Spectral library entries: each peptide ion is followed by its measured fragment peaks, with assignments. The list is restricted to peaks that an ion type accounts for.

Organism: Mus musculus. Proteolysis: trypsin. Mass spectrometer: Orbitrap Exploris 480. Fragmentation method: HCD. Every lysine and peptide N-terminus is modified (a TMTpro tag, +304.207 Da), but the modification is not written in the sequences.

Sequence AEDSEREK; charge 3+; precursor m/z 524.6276
305.217 [33%] = whole tag
360.225 [10%] = y3-NH3(2+)
368.739 [14%] = y3(2+)
376.255 [19%] = b1
451.325 [32%] = y1
476.778 [100%] = y5(2+)
505.299 [27%] = b2
534.292 [11%] = y6(2+)
562.355 [11%] = y2-H2O
580.369 [43%] = y2
620.327 [81%] = b3
689.349 [20%] = b4-H2O
719.444 [20%] = y3-NH3
836.405 [18%] = b5
Match confidence: firm, 99%

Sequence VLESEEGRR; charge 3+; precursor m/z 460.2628
158.094 [9%] = y1-NH3
175.120 [99%] = y1
194.626 [39%] = y3(2+)
243.136 [8%] = int LE
259.148 [43%] = y4(2+)
305.216 [14%] = whole tag
367.186 [58%] = y6(2+)
371.218 [27%] = y3-NH3
376.291 [16%] = a1
388.245 [18%] = y3
404.286 [100%] = b1
488.251 [22%] = y8(2+)
500.262 [28%] = y4-NH3
517.289 [19%] = y4
517.372 [55%] = b2
629.305 [16%] = y5-NH3
646.415 [34%] = b3
715.353 [10%] = y6-H2O
715.436 [7%] = b4-H2O
716.337 [44%] = y6-NH3
733.364 [20%] = y6
733.449 [12%] = b4
845.382 [29%] = y7-NH3
862.409 [22%] = y7
862.489 [11%] = b5
957.481 [8%] = y8-H2O
958.468 [47%] = y8-NH3
975.494 [36%] = y8
Match confidence: firm, 99%

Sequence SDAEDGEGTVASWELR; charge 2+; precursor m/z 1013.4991
158.094 [5%] = y1-NH3
159.093 [5%] = W immonium
175.120 [35%] = y1
271.179 [6%] = y2-NH3
274.121 [3%] = int SW
288.206 [31%] = y2
305.216 [9%] = whole tag
392.250 [11%] = b1
403.165 [3%] = int SWE
417.248 [3%] = y3
507.278 [30%] = b2
578.316 [7%] = b3
603.331 [6%] = y4
690.363 [8%] = y5
707.359 [10%] = b4
761.401 [9%] = y6
822.387 [25%] = b5
860.468 [6%] = y7
879.410 [5%] = b6
980.457 [3%] = a7
1004.495 [6%] = precursor-H2O(2+)
1004.994 [10%] = precursor-H2O(2+) 13C
1008.455 [10%] = b7
1018.541 [26%] = y9
1065.477 [5%] = b8
1148.516 [5%] = b9-H2O
1166.523 [7%] = b9
1186.593 [5%] = y11-H2O
1204.606 [100%] = y11
1247.585 [3%] = b10-H2O
1265.593 [4%] = b10
1302.612 [3%] = y12-NH3
1319.634 [14%] = y12
1336.628 [6%] = b11
1448.688 [6%] = y13
1519.716 [40%] = y14
1634.741 [6%] = y15
Match confidence: firm, 99%

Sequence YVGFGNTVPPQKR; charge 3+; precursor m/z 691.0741
120.082 [16%] = F immonium
136.077 [22%] = Y immonium
175.121 [46%] = y1
305.217 [31%] = whole tag
440.287 [15%] = a1
465.301 [23%] = y5(2+)
468.282 [35%] = b1
567.352 [19%] = b2
624.373 [18%] = b3
752.938 [12%] = y11(2+)
755.479 [7%] = int PPQK
771.443 [18%] = b4
828.467 [17%] = b5
832.541 [12%] = y4
912.566 [29%] = y5-NH3
929.593 [100%] = y5
942.510 [18%] = b6
1025.546 [11%] = b7-H2O
1028.663 [10%] = y6
1043.555 [14%] = b7
1142.629 [8%] = b8
1300.780 [11%] = y9
1504.871 [16%] = y11
1603.941 [7%] = y12
1604.937 [8%] = y12 13C
Match confidence: firm, 99%

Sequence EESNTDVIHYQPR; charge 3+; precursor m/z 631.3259
136.077 [8%] = Y immonium
158.094 [8%] = y1-NH3
175.121 [42%] = y1
217.084 [6%] = int ES
251.153 [11%] = int IH
255.148 [29%] = y2-NH3
272.174 [35%] = y2
301.132 [11%] = int HY
305.217 [15%] = whole tag
350.222 [9%] = int VIH
350.683 [27%] = y5(2+)
400.234 [19%] = y3
429.193 [10%] = int HYQ
434.261 [25%] = b1
535.311 [7%] = a2
563.299 [91%] = b2
650.337 [36%] = b3
683.332 [8%] = y5-NH3
700.359 [100%] = y5
746.372 [7%] = b4-H2O
764.381 [33%] = b4
813.444 [33%] = y6
814.447 [34%] = y6 13C
912.512 [23%] = y7
980.459 [74%] = b6
1027.538 [18%] = y8
1079.528 [11%] = b7
1080.534 [12%] = b7 13C
1128.590 [13%] = y9
1192.617 [6%] = b8
1329.671 [6%] = b9
1330.672 [6%] = b9 13C
Match confidence: firm, 99%